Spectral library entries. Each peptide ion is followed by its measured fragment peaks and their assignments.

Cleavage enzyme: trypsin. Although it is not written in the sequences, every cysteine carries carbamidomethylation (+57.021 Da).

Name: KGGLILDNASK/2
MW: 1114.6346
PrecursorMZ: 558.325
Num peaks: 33
129.102 100 y1-H2O
130.065 9
130.086 37 y1-NH3
136.075 12
147.113 46 y1
157.133 18
175.119 30
185.128 13
186.124 8 b2
214.678 85
214.691 46
216.043 14
216.133 9 y2-H2O
234.144 50 y2
308.679 30
328.234 11 a4
345.225 10
356.229 17 b4
419.224 33 y4
441.318 11
508.827 35
517.831 10
534.252 13 y5
549.816 10 parent-NH3++
574.326 15
647.333 34 y6
659.341 24
671.497 9
697.421 15 b7
760.417 45 y7
811.462 14 b8
930.509 11
987.546 60 y10
Assignment confidence: 99%